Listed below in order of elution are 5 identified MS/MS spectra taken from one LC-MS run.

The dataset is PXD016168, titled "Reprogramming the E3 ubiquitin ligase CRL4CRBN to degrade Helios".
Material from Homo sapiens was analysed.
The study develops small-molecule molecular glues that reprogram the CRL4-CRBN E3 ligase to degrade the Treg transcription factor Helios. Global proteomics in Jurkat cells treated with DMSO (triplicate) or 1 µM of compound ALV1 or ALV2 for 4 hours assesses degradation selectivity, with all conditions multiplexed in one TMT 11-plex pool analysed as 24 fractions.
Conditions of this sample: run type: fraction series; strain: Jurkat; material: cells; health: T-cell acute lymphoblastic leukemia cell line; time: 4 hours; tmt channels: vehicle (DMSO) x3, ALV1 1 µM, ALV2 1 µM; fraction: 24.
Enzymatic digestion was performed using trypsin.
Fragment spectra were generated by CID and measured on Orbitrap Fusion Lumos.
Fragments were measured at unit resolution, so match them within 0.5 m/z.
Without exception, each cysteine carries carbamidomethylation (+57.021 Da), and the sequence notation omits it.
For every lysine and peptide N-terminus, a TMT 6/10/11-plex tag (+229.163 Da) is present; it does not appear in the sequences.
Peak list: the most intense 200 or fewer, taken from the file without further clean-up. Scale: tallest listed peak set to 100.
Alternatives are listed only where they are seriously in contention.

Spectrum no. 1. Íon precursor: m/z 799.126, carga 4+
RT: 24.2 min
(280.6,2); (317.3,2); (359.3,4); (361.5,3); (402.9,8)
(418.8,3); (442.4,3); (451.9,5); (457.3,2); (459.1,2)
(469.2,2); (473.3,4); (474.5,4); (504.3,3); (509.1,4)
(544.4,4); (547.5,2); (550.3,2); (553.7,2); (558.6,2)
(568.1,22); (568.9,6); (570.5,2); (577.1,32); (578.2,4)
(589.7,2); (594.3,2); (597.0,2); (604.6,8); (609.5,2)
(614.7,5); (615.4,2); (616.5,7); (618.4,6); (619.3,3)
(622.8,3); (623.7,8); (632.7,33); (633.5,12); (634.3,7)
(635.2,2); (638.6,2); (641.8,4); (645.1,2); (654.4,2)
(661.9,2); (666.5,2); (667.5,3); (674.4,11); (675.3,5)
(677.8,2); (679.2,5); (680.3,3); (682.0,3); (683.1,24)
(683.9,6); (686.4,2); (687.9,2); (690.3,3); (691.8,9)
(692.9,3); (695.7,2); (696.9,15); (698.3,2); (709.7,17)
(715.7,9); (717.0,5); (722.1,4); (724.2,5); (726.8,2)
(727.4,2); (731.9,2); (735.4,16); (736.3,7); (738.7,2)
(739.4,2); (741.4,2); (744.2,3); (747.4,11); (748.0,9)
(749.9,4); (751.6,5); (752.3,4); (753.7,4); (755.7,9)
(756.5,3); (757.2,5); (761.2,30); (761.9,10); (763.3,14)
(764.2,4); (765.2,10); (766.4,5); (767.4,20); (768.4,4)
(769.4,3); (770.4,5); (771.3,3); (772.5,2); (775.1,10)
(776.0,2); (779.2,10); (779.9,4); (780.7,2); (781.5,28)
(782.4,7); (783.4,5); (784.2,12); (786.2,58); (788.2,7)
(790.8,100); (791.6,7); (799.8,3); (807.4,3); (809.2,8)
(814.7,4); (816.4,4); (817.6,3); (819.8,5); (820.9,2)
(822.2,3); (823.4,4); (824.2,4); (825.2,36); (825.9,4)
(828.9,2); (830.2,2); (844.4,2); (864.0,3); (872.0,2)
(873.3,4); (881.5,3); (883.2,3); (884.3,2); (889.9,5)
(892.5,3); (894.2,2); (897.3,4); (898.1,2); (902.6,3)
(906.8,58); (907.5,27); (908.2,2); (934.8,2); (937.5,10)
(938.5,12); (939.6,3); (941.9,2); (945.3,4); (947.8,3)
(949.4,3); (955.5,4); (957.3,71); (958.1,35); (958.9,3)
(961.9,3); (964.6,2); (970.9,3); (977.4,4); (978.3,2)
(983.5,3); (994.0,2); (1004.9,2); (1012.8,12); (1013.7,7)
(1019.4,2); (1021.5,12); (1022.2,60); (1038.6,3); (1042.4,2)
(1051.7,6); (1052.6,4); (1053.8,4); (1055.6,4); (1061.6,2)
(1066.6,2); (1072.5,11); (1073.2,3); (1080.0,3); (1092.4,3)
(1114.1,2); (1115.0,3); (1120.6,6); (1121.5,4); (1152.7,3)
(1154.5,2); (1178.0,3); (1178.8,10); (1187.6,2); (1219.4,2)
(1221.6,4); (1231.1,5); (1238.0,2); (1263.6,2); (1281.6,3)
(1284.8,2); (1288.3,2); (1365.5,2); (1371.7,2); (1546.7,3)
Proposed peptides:
  SETSTSDNTETYQENTSSSGHPTFK (0.90)
PTMs: only the fixed ones
Elemental formula: C127[13C]8H207N33[15N]2O54
Matched intensity: 19%
Species: Homo sapiens
Fragment assignments: {"761.2": "y_12++", "825.2": "y_13++", "906.8": "y_14++", "604.6": "y_14+++", "957.3": "y_15++", "1021.5": "y_16++", "735.4": "b_5", "937.5": "b_7", "1152.7": "b_9", "1281.6": "b_10", "691.8": "b_11++", "1072.5": "y_17++ or y_8-NH3", "736.3": "b_5 isotope"}

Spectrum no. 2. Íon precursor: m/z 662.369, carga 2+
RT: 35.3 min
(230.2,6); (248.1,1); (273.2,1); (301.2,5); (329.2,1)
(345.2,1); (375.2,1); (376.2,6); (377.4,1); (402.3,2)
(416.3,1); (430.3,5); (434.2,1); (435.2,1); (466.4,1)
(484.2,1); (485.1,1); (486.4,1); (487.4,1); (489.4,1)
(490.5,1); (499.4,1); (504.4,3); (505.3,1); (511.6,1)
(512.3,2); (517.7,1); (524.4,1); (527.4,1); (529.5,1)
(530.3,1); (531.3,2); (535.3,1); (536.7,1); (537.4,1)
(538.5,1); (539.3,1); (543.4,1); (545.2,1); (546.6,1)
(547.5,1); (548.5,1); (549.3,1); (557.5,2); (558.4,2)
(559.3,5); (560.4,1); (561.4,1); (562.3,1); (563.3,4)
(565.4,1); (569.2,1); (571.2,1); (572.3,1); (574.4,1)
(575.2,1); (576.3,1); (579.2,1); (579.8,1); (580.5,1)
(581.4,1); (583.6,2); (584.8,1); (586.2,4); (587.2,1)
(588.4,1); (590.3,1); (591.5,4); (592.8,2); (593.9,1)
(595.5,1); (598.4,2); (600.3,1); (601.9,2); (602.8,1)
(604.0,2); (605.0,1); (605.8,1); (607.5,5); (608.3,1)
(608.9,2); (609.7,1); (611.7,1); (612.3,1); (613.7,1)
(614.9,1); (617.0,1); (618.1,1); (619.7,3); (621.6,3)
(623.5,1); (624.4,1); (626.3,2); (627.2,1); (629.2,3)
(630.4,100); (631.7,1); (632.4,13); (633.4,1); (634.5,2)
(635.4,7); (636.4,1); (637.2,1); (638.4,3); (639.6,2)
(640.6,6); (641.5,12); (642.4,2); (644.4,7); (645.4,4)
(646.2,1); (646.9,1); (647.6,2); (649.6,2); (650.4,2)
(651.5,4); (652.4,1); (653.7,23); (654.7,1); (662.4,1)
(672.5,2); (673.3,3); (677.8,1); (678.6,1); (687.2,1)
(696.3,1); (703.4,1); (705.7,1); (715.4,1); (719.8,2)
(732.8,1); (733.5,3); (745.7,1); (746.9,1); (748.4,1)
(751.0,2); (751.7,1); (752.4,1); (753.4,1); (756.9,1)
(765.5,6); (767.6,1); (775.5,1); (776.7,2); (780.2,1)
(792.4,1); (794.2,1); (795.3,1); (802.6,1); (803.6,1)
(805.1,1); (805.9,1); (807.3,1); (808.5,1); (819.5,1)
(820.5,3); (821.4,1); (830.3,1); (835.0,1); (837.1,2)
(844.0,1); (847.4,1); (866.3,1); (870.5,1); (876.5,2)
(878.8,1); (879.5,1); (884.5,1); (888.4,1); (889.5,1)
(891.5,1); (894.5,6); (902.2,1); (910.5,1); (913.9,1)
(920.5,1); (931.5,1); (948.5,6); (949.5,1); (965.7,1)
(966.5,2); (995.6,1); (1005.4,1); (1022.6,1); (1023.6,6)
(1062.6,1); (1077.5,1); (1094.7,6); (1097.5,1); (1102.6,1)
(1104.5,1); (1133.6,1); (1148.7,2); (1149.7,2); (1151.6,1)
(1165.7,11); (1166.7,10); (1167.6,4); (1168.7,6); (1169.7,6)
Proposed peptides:
  AEENFQK (0.99)
PTMs: only the fixed ones
Elemental formula: C53[13C]8H96N12[15N]2O18
Matched intensity: 19%
Species: Homo sapiens
Fragment assignments: {"376.2": "y_1", "504.4": "y_2", "651.5": "y_3", "765.5": "y_4", "894.5": "y_5", "1023.6": "y_6", "512.3": "y_6++", "301.2": "b_1", "430.3": "b_2", "559.3": "b_3", "673.3": "b_4", "820.5": "b_5", "948.5": "b_6", "653.7": "parent-H2O++", "377.4": "y_1 isotope", "505.3": "y_2 isotope", "560.4": "b_3 isotope", "652.4": "y_3 isotope", "821.4": "b_5 isotope", "949.5": "b_6 isotope"}

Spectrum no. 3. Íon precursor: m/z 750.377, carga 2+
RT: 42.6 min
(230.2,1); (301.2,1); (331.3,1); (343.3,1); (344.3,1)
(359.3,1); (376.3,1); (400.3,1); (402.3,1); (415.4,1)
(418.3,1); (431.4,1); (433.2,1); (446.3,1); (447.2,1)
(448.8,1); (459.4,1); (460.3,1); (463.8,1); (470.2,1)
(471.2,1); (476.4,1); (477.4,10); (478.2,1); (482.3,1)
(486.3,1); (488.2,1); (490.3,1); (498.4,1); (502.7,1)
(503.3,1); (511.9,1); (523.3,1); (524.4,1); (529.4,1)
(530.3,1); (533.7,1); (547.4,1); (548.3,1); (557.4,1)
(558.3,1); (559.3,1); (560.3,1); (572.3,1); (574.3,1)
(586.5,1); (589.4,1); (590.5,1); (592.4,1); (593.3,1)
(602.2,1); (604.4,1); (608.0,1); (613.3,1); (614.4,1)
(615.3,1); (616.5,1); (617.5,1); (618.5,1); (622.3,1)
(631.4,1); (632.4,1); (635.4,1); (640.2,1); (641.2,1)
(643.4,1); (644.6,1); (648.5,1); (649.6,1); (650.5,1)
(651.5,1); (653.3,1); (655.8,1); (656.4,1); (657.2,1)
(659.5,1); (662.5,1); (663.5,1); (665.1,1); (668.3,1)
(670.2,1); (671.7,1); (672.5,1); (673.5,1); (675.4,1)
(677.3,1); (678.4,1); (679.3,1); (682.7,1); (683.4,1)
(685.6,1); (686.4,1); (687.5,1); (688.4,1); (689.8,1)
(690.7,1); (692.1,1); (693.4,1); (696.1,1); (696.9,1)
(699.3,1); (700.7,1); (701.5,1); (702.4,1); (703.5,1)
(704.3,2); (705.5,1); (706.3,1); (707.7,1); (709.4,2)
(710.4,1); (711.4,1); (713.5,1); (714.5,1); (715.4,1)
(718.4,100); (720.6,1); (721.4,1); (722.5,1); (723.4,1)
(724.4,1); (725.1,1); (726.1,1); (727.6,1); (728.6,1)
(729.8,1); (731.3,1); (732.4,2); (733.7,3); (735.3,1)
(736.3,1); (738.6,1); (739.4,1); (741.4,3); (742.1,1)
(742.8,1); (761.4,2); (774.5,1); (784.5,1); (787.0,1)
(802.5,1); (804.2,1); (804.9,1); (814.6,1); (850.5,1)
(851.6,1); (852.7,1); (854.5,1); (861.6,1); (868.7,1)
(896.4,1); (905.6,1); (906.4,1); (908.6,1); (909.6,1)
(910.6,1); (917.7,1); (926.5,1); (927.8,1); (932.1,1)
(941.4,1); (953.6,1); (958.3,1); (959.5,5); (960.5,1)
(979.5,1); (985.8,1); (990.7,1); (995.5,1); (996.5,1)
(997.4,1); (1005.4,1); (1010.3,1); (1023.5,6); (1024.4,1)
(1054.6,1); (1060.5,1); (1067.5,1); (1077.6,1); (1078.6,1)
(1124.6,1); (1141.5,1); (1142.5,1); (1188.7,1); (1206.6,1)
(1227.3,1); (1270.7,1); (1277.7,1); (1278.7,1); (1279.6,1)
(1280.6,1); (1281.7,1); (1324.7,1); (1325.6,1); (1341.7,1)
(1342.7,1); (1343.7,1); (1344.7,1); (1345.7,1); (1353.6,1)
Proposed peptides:
  ESWEM[Oxidation]DTK (0.90)
PTMs: oxidation on M5
Elemental formula: C59[13C]8H104N12[15N]2O22S
Matched intensity: 10%
Species: Homo sapiens
Fragment assignments: {"477.4": "y_2", "1023.5": "b_6", "741.4": "parent-H2O++", "478.2": "y_2 isotope", "1024.4": "b_6 isotope"}

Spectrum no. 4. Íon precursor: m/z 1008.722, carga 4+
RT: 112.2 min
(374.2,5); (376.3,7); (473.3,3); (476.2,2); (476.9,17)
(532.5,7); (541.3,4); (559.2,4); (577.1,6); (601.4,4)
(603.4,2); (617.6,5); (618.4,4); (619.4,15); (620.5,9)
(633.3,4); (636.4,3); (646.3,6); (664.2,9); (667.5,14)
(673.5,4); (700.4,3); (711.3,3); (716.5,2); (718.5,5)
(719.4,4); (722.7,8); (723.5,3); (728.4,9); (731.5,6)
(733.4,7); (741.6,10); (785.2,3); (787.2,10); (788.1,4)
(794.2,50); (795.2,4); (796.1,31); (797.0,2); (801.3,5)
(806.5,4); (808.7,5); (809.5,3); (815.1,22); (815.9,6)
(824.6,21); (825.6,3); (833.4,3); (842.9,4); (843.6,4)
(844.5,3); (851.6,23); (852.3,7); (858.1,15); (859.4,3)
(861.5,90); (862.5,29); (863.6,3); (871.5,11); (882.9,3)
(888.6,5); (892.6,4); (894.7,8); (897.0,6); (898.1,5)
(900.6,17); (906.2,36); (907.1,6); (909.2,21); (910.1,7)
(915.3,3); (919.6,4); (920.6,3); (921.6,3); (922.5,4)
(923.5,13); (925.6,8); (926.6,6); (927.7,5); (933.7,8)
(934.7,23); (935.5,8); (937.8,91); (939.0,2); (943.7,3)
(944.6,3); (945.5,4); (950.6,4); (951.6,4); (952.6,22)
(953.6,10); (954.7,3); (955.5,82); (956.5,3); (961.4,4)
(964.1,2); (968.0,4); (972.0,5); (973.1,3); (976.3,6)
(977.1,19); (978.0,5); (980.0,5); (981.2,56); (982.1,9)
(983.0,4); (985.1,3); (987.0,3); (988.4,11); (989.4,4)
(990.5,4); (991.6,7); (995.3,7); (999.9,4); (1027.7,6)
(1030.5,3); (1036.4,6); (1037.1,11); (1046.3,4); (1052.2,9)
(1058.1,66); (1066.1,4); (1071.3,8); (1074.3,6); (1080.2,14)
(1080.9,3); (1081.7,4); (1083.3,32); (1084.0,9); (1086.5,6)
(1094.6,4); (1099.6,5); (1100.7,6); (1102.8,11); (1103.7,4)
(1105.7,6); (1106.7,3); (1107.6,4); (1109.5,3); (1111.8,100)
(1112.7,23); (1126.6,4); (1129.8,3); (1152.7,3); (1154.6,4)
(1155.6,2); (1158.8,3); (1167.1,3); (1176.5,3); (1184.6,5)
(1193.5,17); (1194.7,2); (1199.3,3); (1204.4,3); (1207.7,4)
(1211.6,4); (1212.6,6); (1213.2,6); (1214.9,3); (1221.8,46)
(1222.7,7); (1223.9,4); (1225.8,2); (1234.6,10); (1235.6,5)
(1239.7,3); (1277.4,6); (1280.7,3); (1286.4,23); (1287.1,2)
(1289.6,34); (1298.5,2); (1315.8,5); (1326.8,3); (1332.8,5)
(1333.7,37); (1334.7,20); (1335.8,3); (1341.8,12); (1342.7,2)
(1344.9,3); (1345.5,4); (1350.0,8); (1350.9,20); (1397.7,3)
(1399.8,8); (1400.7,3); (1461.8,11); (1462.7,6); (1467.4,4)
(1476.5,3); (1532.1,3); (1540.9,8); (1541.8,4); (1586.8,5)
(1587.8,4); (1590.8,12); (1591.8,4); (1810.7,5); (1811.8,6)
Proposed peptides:
  QGSGSSQPM[Oxidation]EVQEGYGFGSGDDPYSSAEPHVSGVK (0.99)
PTMs: oxidation on M9
Elemental formula: C166[13C]8H261N43[15N]2O63S
Matched intensity: 58%
Species: Homo sapiens
Fragment assignments: {"376.3": "y_1", "532.5": "y_3", "619.4": "y_4", "718.5": "y_5", "952.6": "y_7", "476.9": "y_7++", "1081.7": "y_8", "1152.7": "y_9", "1239.7": "y_10", "1326.8": "y_11", "664.2": "y_11++", "1586.8": "y_13", "794.2": "y_13++", "851.6": "y_14++", "909.2": "y_15++", "937.8": "y_16++", "981.2": "y_17++", "1083.3": "y_19++", "1111.8": "y_20++", "741.6": "y_20+++", "1193.5": "y_21++", "1221.8": "y_22++", "815.1": "y_22+++", "1286.4": "y_23++", "858.1": "y_23+++", "1350.0": "y_24++", "900.6": "y_24+++", "933.7": "y_25+++", "1058.1": "y_28+++", "646.3": "b_5", "733.4": "b_6", "861.5": "b_7", "1105.7": "b_9", "1234.6": "b_10", "1333.7": "b_11", "1461.8": "b_12", "1590.8": "b_13", "824.6": "b_14++", "906.2": "b_15++", "1080.2": "b_19++", "1540.9": "b_28++", "1102.8": "y_20-H2O++", "1071.3": "b_19-H2O++", "667.5": "b_11++ or y_18-H2O+++", "796.1": "y_21+++ or b_13++", "934.7": "y_7-H2O or b_16++", "862.5": "b_7 isotope", "953.6": "y_7 isotope", "1106.7": "b_9 isotope", "1235.6": "b_10 isotope", "1334.7": "b_11 isotope", "1462.7": "b_12 isotope", "1587.8": "y_13 isotope", "1591.8": "b_13 isotope"}

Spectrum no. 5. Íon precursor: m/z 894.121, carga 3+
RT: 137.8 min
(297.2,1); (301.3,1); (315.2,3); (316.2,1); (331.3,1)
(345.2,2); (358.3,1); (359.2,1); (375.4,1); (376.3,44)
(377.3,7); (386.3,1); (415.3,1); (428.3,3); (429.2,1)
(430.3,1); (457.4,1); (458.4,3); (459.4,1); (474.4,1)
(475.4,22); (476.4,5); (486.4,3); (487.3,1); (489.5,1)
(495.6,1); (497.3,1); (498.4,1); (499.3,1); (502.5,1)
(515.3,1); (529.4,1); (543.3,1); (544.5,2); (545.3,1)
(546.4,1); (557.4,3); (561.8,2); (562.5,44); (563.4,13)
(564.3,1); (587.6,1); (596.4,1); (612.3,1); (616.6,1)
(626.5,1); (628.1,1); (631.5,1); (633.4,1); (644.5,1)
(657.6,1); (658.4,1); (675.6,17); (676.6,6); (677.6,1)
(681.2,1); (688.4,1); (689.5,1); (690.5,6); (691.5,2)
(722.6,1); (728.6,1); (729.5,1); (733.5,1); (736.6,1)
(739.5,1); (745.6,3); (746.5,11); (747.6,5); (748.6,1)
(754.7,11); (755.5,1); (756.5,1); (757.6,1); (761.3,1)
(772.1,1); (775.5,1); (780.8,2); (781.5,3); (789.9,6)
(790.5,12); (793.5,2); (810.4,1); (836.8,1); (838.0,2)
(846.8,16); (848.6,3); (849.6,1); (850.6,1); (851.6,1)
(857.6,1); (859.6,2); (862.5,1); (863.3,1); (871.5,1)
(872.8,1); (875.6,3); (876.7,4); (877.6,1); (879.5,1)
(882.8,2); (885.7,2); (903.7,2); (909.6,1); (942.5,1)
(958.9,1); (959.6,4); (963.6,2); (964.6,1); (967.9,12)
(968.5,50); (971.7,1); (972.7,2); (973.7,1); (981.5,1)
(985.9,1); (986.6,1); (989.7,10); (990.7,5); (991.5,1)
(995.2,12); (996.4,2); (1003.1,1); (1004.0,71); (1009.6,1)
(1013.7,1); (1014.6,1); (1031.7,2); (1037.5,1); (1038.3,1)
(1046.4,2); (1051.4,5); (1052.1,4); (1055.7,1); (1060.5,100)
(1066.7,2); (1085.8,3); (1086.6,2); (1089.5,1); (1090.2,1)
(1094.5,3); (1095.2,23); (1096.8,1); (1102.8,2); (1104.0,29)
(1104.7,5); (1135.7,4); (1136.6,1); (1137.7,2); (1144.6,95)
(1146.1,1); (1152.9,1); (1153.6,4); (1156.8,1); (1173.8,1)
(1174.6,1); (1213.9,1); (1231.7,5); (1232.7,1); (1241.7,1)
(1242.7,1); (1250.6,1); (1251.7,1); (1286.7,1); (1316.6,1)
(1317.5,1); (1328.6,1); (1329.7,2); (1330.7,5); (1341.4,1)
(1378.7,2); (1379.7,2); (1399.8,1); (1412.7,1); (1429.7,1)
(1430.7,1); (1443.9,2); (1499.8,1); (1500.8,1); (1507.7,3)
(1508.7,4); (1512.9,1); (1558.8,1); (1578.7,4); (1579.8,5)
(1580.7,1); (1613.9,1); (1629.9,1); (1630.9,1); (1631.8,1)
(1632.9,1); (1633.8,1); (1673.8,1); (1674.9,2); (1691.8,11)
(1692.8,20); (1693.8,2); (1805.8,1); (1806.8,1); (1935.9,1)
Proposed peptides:
  AGGAGFGTDGDDQEAINEAISVK (0.99)
PTMs: only the fixed ones
Elemental formula: C108[13C]8H184N28[15N]2O42
Matched intensity: 34%
Species: Homo sapiens
Fragment assignments: {"376.3": "y_1", "475.4": "y_2", "562.5": "y_3", "675.6": "y_4", "746.5": "y_5", "875.6": "y_6", "989.7": "y_7", "859.6": "y_14++", "486.4": "b_4", "690.5": "b_6", "848.6": "b_8", "1135.7": "b_11", "1507.7": "b_14", "754.7": "b_14++", "1578.7": "b_15", "789.9": "b_15++", "1691.8": "b_16", "846.8": "b_16++", "903.7": "b_17++", "1104.0": "b_21++", "544.5": "y_3-H2O", "745.6": "b_14-H2O++", "967.9": "b_18++ or y_16++", "377.3": "y_1 isotope", "476.4": "y_2 isotope", "487.3": "b_4 isotope", "545.3": "y_3-H2O isotope", "563.4": "y_3 isotope", "676.6": "y_4 isotope", "691.5": "b_6 isotope", "849.6": "b_8 isotope", "990.7": "y_7 isotope", "1136.6": "b_11 isotope"}